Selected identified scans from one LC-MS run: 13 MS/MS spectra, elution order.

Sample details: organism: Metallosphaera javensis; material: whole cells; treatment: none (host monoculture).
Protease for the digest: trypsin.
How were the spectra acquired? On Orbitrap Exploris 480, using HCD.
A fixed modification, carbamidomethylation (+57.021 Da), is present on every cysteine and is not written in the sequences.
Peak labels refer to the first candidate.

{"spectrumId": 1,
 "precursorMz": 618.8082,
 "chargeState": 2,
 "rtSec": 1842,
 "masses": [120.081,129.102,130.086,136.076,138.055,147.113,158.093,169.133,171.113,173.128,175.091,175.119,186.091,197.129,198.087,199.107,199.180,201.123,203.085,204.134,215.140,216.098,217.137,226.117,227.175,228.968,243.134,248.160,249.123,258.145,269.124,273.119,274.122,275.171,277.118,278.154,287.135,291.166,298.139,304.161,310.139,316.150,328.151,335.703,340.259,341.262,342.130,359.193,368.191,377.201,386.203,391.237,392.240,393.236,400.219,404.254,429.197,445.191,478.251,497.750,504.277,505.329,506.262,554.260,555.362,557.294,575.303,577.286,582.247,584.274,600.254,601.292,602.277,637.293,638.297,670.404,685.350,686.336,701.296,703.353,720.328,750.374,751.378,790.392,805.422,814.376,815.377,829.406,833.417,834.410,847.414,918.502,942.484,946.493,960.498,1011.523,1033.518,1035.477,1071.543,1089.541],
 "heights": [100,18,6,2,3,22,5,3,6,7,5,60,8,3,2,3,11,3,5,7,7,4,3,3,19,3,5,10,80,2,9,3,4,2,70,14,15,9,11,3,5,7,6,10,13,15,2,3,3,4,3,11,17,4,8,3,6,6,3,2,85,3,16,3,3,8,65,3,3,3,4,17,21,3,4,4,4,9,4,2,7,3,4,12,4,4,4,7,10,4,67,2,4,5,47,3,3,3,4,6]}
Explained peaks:
immonium F: 120.081
a2: 249.123
b2: 277.118
y8: 847.414
y5: 575.303
y9: 960.498
y1: 147.113
y1-H2O: 129.102
y7: 790.392
y2: 248.160
y6-NH3: 686.336
y5-H2O: 557.294
y8-H2O: 829.406
int(EI-CO): 215.140
y1-NH3: 130.086
int(IG): 171.113
y10: 1089.541
int(PTE): 328.151
int(PTET): 429.197
int(EI): 243.134
int(PTE-H2O): 310.139
y6-H2O: 685.350
y3: 377.201
y9-H2O: 942.484
int(SQ): 216.098
y4: 478.251
int(IGSQ): 386.203
y3-H2O: 359.193
int(PT): 199.107
int(QP): 226.117
int(GSQ): 273.119
int(SQ-H2O): 198.087
int(IGS): 258.145
Peptide call: FEIGSQPTETK (0.99)
Modified residues: none; Formula: C54H85N13O20; Theoretical neutral mass: 1235.6034 Da; Matched intensity: 52%; Precursor neutral mass: 1235.602 Da
Likely interfering peptide: AREDTFILSGK, charge 2, m/z 618.83; its peaks: y2 204.134, y3 291.166, b6 720.328, b7 833.417, b8 946.493

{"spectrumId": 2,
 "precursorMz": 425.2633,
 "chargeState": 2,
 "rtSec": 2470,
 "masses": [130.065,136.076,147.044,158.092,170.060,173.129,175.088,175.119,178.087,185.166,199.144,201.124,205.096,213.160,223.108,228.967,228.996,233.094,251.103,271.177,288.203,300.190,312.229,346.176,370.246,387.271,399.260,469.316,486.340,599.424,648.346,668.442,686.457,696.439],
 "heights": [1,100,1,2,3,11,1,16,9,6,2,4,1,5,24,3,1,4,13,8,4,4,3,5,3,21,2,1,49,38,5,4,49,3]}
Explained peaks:
immonium Y: 136.076
y4: 486.340
y6: 686.457
y5: 599.424
a2: 223.108
y3: 387.271
y1: 175.119
b2: 251.103
int(SI-CO): 173.129
y2-NH3: 271.177
int(IV-CO): 185.166
int(IV): 213.160
b3-H2O: 346.176
int(SI): 201.124
y2: 288.203
b2-H2O: 233.094
y6-H2O: 668.442
int(SIV): 300.190
y3-NH3: 370.246
int(IVV): 312.229
int(VV): 199.144
int(SIVV): 399.260
y1-NH3: 158.092
y4-NH3: 469.316
Peptide call: YSIVVIR (0.99)
Modified residues: none; Formula: C40H68N10O10; Theoretical neutral mass: 848.5120 Da; Matched intensity: 93%; Precursor neutral mass: 848.512 Da

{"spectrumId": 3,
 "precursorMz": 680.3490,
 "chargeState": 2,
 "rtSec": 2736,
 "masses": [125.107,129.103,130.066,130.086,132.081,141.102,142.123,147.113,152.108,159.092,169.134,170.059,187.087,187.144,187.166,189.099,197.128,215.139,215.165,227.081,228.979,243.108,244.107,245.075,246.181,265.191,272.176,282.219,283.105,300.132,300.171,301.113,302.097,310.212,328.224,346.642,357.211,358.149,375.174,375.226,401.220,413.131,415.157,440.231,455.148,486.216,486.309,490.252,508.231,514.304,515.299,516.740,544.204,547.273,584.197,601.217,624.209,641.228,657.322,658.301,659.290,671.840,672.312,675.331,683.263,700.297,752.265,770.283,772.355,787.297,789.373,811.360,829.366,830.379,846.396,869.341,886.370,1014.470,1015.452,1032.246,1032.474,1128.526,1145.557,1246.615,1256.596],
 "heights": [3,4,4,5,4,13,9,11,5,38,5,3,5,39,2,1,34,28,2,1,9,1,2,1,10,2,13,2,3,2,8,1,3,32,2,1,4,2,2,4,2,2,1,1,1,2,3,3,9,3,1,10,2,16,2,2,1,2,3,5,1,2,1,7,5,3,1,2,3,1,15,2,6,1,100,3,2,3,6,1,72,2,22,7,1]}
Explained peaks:
y8: 846.396
y9: 1032.474
a2: 187.144
immonium W: 159.092
b2-H2O: 197.128
b3-H2O: 310.212
b2: 215.139
y10: 1145.557
y5: 547.273
y7: 789.373
int(LW-CO): 272.176
y1: 147.113
y2: 246.181
y9^2: 516.740
y9-NH3^2: 508.231
int(LW): 300.171
y11: 1246.615
y6: 675.331
y8-NH3: 829.366
y9-NH3: 1015.452
y1-NH3: 130.086
y6-NH3: 658.301
y3-H2O: 357.211
y1-H2O: 129.103
y3: 375.226
y7-NH3: 772.355
y4: 490.252
a4: 486.309
y6-H2O: 657.322
y9-H2O: 1014.470
b4: 514.304
int(GDE): 302.097
int(WGN): 358.149
precursor-NH3^2: 671.840
b3: 328.224
int(WG): 244.107
int(GNQ): 300.132
int(TLW): 401.220
y10-NH3: 1128.526
int(NQGD): 415.157
int(DE): 245.075
int(QGD): 301.113
int(NQ): 243.108
Peptide call: LTLWGNQGDEVK (0.99)
Modified residues: none; Formula: C60H94N16O20; Theoretical neutral mass: 1358.6830 Da; Matched intensity: 82%; Precursor neutral mass: 1358.683 Da

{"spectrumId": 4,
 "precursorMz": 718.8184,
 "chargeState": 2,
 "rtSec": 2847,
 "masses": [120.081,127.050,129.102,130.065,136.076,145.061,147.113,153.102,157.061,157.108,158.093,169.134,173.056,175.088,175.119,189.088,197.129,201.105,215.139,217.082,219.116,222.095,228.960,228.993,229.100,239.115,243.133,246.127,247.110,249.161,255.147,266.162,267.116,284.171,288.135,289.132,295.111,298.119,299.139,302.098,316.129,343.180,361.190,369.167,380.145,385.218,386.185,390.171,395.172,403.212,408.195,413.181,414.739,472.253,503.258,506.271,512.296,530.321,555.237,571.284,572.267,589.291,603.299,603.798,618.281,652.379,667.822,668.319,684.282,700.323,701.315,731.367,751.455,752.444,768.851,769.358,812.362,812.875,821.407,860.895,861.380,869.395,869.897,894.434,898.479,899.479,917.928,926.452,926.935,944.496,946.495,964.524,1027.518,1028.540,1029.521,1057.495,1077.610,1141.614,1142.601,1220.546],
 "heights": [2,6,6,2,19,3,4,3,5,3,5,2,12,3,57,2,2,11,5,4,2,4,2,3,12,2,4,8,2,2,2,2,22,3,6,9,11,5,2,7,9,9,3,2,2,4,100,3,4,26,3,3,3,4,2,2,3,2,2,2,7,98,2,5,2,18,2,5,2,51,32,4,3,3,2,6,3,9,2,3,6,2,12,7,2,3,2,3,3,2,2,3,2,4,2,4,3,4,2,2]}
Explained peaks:
y1: 175.119
immonium Y: 136.076
y7: 894.434
y1-NH3: 158.093
b2: 217.082
y8: 1057.495
y6: 731.367
y1-H2O: 157.108
b3: 380.145
y4: 503.258
y5: 618.281
a2: 189.088
y9: 1220.546
Peptide call: TDYYYLDNVDR (0.90)
Modified residues: none; Formula: C64H89N15O23; Theoretical neutral mass: 1435.6256 Da; Matched intensity: 15%; Precursor neutral mass: 1435.622 Da

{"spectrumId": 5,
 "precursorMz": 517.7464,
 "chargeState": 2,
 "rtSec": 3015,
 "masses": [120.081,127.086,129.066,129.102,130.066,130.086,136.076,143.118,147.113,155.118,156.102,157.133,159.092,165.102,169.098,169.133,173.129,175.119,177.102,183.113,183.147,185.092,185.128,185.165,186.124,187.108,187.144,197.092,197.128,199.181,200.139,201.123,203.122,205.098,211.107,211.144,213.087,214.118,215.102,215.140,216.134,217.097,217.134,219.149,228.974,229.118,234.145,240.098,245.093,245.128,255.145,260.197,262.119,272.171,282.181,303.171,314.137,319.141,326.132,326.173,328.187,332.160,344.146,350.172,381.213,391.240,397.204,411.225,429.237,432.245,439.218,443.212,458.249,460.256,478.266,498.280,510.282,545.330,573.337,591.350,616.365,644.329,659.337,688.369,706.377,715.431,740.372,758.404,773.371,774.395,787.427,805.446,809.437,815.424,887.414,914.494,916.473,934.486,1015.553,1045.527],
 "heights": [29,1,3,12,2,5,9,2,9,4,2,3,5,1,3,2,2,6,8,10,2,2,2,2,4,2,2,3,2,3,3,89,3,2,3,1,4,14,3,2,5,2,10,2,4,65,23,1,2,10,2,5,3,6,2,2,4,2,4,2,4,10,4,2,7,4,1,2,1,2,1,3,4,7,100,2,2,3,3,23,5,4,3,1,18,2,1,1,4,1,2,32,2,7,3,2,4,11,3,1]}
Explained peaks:
immonium F: 120.081
y1: 175.119
y2: 272.171
immonium W: 159.092
y5: 773.371
y4: 644.329
y3: 458.249
y6: 887.414
b2: 262.119
y2-NH3: 255.145
b2-NH3: 245.093
Peptide call: FNEWWPR (0.90)
Modified residues: none; Formula: C51H63N13O11; Theoretical neutral mass: 1033.4770 Da; Matched intensity: 9%; Precursor neutral mass: 1033.478 Da

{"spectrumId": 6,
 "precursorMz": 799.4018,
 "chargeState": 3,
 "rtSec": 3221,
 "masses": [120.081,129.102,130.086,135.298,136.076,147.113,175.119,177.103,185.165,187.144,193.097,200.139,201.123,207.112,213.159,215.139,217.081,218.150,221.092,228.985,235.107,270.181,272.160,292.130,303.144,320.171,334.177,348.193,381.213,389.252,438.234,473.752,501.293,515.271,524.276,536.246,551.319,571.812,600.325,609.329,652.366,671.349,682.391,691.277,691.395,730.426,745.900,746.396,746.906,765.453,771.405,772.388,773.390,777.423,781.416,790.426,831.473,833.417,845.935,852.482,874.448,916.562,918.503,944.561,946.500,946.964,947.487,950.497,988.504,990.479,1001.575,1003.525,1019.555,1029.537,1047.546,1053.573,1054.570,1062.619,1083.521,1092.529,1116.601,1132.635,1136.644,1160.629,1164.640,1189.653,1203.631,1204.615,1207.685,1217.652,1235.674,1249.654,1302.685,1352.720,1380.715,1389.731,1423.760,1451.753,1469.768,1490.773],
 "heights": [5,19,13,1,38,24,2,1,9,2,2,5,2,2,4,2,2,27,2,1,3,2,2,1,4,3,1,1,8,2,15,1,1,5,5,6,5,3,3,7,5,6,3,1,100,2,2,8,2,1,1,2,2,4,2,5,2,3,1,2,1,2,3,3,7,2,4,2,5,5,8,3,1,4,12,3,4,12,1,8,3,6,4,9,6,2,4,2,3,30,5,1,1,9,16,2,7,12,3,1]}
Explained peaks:
a2: 185.165
y21^2: 1092.529
y19^2: 990.479
immonium F: 120.081
y9: 988.504
y11: 1203.631
b2: 213.159
y10: 1116.601
b19^2: 946.964
b3: 270.181
y3: 389.252
y13: 1389.731
y15^2: 781.416
y1: 175.119
y14^2: 745.900
y14: 1490.773
y16^2: 845.935
y21-H2O^2: 1083.521
Peptide call: VLGFSSDEATSVSKGENLADTIR (0.90)
Modified residues: none; Formula: C101H166N28O39; Theoretical neutral mass: 2395.1867 Da; Matched intensity: 10%; Precursor neutral mass: 2395.184 Da

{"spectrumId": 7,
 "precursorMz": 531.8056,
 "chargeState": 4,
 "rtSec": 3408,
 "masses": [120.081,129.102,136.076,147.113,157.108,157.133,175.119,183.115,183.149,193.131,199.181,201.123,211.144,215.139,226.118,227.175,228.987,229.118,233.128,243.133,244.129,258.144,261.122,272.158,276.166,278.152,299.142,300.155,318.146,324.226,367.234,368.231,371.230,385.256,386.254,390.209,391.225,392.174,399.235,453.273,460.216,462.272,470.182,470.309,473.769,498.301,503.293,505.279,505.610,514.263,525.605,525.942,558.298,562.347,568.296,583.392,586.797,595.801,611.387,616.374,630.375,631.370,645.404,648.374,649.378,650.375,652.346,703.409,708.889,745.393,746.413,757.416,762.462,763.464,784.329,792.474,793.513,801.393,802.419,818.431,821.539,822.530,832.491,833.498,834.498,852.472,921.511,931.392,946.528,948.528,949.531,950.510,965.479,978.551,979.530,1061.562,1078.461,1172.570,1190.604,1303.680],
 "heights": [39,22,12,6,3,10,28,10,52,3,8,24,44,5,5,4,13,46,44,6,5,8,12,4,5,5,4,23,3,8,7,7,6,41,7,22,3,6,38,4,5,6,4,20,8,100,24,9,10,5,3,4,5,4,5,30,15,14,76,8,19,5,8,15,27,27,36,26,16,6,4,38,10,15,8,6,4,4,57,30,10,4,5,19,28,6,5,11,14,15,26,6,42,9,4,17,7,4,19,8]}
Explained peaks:
b4: 498.301
b5: 611.387
b3: 399.235
y13^2: 757.416
y11^2: 652.346
a5: 583.392
y7: 818.431
y1: 175.119
y6: 703.409
y4: 503.293
y3: 390.209
a4: 470.309
y10: 1190.604
y9: 1061.562
y12^2: 708.889
y10-H2O^2: 586.797
y10^2: 595.801
y8: 946.528
y13^3+i: 505.610
y13^3: 505.279
y11: 1303.680
int(IPL): 324.226
y5: 616.374
y8^2: 473.769
int(PLIED): 568.296
y2: 276.166
int(PLIE): 453.273
b13-NH3^2: 746.413
y1-H2O: 157.108
Peptide call: RIEVIPLIEDKDSLLNTR (0.99)
Modified residues: none; Formula: C93H162N26O30; Theoretical neutral mass: 2123.1950 Da; Matched intensity: 40%; Precursor neutral mass: 2123.193 Da

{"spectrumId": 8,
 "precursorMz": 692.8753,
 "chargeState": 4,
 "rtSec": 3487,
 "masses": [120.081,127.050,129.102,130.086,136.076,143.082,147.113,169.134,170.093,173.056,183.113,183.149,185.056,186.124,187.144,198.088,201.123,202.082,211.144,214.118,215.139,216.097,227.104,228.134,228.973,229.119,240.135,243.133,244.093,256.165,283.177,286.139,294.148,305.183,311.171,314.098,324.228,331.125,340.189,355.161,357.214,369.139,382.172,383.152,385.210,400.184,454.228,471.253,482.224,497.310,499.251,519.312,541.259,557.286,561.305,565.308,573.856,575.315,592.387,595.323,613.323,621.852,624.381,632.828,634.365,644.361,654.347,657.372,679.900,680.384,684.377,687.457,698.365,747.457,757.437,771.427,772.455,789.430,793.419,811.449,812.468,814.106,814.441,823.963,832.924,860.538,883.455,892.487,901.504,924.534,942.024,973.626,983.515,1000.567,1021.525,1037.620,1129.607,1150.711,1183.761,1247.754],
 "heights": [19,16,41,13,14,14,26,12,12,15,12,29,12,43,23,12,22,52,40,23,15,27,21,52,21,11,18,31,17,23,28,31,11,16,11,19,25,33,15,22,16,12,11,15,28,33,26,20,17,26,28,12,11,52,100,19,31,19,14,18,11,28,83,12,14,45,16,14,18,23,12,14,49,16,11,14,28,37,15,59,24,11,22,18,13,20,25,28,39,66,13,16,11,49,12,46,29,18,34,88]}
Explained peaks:
y5: 557.286
b23^3: 789.430
y8: 892.487
b3: 216.097
y22^3+i: 814.441
y10^2: 575.315
y16^3: 595.323
y15^2: 823.963
y7: 793.419
y17^2: 942.024
y11^2: 632.828
y9: 1021.525
b3-H2O: 198.088
b4-H2O: 311.171
y22^3: 814.106
Peptide call: GGTIEDSILVHGLVLDKEVVHPGMPR (0.90)
Modified residues: none; Formula: C122H202N34O37S; Theoretical neutral mass: 2767.4691 Da; Matched intensity: 12%; Precursor neutral mass: 2767.472 Da

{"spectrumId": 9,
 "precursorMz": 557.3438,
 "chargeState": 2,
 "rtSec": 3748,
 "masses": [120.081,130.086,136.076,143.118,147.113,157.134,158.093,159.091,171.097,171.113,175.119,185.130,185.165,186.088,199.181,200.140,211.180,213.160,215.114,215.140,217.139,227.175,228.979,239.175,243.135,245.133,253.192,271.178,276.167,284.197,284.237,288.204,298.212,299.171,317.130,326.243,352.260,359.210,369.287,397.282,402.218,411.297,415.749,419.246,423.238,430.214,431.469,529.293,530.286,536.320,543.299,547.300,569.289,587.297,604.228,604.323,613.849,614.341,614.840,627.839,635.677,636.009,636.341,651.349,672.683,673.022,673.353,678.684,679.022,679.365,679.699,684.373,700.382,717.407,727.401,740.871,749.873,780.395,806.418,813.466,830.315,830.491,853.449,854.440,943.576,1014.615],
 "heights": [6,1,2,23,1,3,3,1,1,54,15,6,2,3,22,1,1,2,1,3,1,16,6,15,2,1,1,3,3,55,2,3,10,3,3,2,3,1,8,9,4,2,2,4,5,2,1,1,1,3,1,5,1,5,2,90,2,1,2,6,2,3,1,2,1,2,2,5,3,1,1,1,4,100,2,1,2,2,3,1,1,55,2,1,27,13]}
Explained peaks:
y6: 717.407
y5: 604.323
b3: 284.197
y7: 830.491
b2: 171.113
y8: 943.576
a2: 143.118
int(LL-CO): 199.181
int(LL): 227.175
y1: 175.119
y9: 1014.615
int(ALL): 298.212
b4: 397.282
a4: 369.287
int(AL): 185.130
y4: 547.300
y5-NH3: 587.297
y6-NH3: 700.382
y3: 419.246
y3-NH3: 402.218
int(GQ): 186.088
int(GQM): 317.130
int(AL-CO): 157.134
y2: 288.204
y2-NH3: 271.178
int(IGQ): 299.171
y1-NH3: 158.093
int(IGQM): 430.214
int(ALLI): 411.297
y7^2: 415.749
y6^2: 359.210
y4-H2O: 529.293
int(ML): 245.133
y7-NH3: 813.466
int(ML-CO): 217.139
Peptide call: VALLIGQMLR (0.99)
Modified residues: none; Formula: C50H92N14O12S; Theoretical neutral mass: 1112.6740 Da; Matched intensity: 82%; Precursor neutral mass: 1112.673 Da

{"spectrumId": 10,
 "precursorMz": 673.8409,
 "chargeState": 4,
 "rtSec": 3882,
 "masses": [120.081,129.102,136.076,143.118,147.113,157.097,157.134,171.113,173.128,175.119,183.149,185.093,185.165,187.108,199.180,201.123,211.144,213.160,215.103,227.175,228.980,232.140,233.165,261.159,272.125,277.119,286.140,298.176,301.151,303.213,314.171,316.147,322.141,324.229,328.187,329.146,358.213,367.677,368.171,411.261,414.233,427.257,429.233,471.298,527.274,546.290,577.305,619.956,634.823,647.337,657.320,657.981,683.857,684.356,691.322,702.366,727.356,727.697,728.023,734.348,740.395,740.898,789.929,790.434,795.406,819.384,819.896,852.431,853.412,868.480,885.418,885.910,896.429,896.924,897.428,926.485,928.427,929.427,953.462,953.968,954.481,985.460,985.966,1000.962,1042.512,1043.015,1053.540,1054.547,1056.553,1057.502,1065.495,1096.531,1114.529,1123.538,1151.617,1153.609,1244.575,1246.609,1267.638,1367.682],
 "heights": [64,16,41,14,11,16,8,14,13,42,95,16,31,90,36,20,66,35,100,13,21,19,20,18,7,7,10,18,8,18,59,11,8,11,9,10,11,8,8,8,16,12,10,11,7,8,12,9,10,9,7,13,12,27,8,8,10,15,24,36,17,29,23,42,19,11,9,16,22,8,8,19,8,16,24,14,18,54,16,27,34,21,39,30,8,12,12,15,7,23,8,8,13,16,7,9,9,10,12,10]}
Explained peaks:
b2: 215.103
a2: 187.108
immonium F: 120.081
b3: 314.171
y1: 175.119
y6: 734.348
int(LSP): 298.176
y8: 928.427
y10: 1114.529
b4: 427.257
int(PIL): 324.229
int(LSPI): 411.261
y6^2: 367.677
Peptide call: DVVLSPILSGIM(ox)AHESVGHPFEADR (0.90)
Modified residues: oxidation on M12; Formula: C118H186N32O38S; Theoretical neutral mass: 2691.3327 Da; Matched intensity: 24%; Precursor neutral mass: 2691.334 Da

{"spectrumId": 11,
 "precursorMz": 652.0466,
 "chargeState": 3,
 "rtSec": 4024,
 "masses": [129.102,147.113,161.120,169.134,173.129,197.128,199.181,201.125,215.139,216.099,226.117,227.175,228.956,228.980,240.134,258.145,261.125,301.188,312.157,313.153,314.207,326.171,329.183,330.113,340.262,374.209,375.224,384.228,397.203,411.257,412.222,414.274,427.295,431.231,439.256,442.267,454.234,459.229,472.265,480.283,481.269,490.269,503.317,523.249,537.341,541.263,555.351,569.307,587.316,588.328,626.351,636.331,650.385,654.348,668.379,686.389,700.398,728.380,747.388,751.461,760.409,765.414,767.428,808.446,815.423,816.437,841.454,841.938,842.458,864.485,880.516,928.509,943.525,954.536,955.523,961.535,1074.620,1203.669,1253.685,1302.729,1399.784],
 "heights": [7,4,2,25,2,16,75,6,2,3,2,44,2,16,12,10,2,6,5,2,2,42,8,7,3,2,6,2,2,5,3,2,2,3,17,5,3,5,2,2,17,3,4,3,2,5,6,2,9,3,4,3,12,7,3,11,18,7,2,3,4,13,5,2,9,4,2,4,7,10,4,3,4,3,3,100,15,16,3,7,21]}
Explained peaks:
y8: 961.535
a2: 199.181
b2: 227.175
int(PVE): 326.171
int(PV-CO): 169.134
y12: 1399.784
y12^2: 700.398
y8^2: 481.269
int(PVEI): 439.256
int(PV): 197.128
y10: 1203.669
y9: 1074.620
y6: 765.414
y5: 650.385
int(PVDFKV): 686.389
y7: 864.485
y2-H2O: 258.145
int(PVDFK): 587.316
int(LSGA): 329.183
y1-H2O: 129.102
y11: 1302.729
b6: 555.351
int(LS): 201.125
y3: 375.224
int(PVD): 312.157
y4: 503.317
y8-H2O: 943.525
b9: 880.516
y1: 147.113
int(VDFK): 490.269
int(SGA): 216.099
b3: 340.262
b8: 751.461
b6-H2O: 537.341
y6-H2O^2: 374.209
int(LS-CO): 173.129
y8-H2O^2: 472.265
int(GAP): 226.117
int(SGAP): 313.153
int(LLS): 314.207
b4: 427.295
Peptide call: LLLSGAPVEIPVDFKVEK (0.99)
Modified residues: none; Formula: C92H152N20O26; Theoretical neutral mass: 1953.1187 Da; Matched intensity: 77%; Precursor neutral mass: 1953.118 Da

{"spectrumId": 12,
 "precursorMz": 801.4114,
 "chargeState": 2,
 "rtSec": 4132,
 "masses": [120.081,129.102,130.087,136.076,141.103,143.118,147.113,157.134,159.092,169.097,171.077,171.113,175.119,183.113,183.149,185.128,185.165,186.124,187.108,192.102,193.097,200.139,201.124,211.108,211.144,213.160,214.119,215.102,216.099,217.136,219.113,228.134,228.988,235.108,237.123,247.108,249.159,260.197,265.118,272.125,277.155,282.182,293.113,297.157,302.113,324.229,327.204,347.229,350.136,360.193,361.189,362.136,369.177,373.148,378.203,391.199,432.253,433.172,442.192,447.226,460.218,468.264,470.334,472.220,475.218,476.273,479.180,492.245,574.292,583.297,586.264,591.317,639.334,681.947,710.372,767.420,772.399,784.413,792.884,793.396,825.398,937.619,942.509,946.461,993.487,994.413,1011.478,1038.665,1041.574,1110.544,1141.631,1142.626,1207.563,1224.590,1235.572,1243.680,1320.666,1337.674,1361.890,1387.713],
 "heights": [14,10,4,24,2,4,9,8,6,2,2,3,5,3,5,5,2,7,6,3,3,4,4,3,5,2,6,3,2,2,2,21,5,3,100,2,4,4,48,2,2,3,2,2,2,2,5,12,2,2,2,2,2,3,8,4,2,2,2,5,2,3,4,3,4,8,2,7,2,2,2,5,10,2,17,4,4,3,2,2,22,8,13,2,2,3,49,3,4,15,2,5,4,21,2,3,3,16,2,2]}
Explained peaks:
immonium Y: 136.076
immonium F: 120.081
y8: 942.509
a2: 187.108
y5-H2O: 591.317
y1: 175.119
y10: 1142.626
y6: 772.399
y9: 1041.574
y11: 1243.680
b2: 215.102
b3: 272.125
b5-H2O: 442.192
b10: 993.487
precursor-NH3^2: 792.884
y13: 1387.713
Peptide call: DVGSTTVGIYSSFIR (0.90)
Modified residues: none; Formula: C71H112N18O24; Theoretical neutral mass: 1600.8097 Da; Matched intensity: 14%; Precursor neutral mass: 1600.808 Da
Likely interfering peptide: TYLNVWDAYESLK, charge 2, m/z 801.40; its peaks: y1 147.113, y2 260.197, b2 265.118, y3 347.229, b3 378.203, y4 476.273, b4 492.245, y5 639.334, y6 710.372, y7 825.398, y8 1011.478, y9 1110.544, y10 1224.590, y11 1337.674

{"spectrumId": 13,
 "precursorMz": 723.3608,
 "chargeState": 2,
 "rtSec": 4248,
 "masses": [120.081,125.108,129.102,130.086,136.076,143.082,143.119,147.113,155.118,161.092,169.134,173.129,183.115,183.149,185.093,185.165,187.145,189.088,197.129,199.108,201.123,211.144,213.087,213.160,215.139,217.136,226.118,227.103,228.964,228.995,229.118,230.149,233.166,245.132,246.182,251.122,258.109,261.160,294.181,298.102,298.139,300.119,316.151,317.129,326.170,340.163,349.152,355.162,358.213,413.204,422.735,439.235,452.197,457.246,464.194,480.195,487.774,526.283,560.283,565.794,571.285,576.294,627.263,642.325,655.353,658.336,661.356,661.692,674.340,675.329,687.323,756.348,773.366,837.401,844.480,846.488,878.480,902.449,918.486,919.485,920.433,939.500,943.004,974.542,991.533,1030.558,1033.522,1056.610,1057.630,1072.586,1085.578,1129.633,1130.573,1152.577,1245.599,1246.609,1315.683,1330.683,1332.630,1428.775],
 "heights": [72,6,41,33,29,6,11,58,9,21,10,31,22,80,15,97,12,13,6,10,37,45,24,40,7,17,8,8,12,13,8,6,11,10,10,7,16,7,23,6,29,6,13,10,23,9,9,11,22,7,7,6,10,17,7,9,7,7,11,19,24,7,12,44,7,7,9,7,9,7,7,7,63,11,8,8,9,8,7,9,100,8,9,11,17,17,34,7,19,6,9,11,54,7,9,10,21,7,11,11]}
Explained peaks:
y7: 920.433
int(PL-CO): 183.149
immonium F: 120.081
y6: 773.366
y1: 147.113
y9: 1130.573
int(PL): 211.144
y5: 642.325
y1-H2O: 129.102
b2: 201.123
y8: 1033.522
y1-NH3: 130.086
a2: 173.129
immonium Y: 136.076
b3-H2O: 298.139
y4: 571.285
int(DP): 213.087
y2: 294.181
int(DPL): 326.170
b2-H2O: 183.115
int(PLF): 358.213
y9^2: 565.794
y3: 457.246
int(DP-CO): 185.093
b3: 316.151
y11: 1332.630
int(LF-CO): 233.166
y10+i: 1246.609
int(MAN): 317.129
int(MANY): 480.195
int(ANY): 349.152
y10: 1245.599
b4: 413.204
b5: 526.283
int(FMAN): 464.194
b6-H2O: 655.353
int(LF): 261.160
y6-NH3: 756.348
int(SDP): 300.119
y3-H2O: 439.235
Peptide call: LSDPLFMANYFK (0.99)
Modified residues: none; Formula: C69H100N14O18S; Theoretical neutral mass: 1444.7061 Da; Matched intensity: 60%; Precursor neutral mass: 1444.707 Da